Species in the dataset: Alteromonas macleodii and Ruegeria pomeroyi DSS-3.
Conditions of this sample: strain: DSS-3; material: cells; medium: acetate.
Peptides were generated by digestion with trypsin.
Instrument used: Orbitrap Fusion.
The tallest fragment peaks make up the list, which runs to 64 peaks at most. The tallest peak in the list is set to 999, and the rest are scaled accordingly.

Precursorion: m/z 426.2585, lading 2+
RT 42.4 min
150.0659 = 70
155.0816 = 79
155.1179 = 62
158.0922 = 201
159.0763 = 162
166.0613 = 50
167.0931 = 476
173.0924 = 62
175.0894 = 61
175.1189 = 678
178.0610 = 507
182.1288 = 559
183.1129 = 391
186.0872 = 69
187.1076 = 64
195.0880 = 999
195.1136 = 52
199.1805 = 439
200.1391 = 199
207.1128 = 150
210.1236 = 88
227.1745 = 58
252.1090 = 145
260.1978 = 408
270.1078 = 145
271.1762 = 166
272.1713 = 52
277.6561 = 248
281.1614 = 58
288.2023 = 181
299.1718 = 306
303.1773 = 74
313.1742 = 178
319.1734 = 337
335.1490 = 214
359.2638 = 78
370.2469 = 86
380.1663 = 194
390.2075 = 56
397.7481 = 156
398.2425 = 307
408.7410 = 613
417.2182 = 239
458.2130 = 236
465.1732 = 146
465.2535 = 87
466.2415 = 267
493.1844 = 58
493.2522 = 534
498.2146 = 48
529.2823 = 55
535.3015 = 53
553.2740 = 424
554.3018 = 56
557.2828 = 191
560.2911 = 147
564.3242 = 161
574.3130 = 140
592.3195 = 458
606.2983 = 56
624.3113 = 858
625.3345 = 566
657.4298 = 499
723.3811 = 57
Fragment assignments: {"195.09": "b2", "493.25": "b6", "657.43": "y7", "167.09": "a2", "592.32": "b7", "260.20": "y2", "299.17": "internal-GGAL", "380.17": "b5", "564.32": "a7", "397.75": "y8^2", "252.11": "b3", "574.31": "b7-18", "465.25": "a6", "359.26": "y3", "186.09": "internal-GGA"}
Proposed sequence: GHGGALVLK, probability 0.99
PTMs: none
Formula: C38H66N12O10
Theoretical neutral mass: 850.5025 Da
Mass error: -0.0 ppm
Explained intensity: 32%
Bonds covered: 6 of 8
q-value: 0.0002
Source protein: histidine kinase (SPO0541, Q5LW02)
Location: 433-441
Organism: Ruegeria pomeroyi
Residues the ladder does not order: G4-A5, L8-K9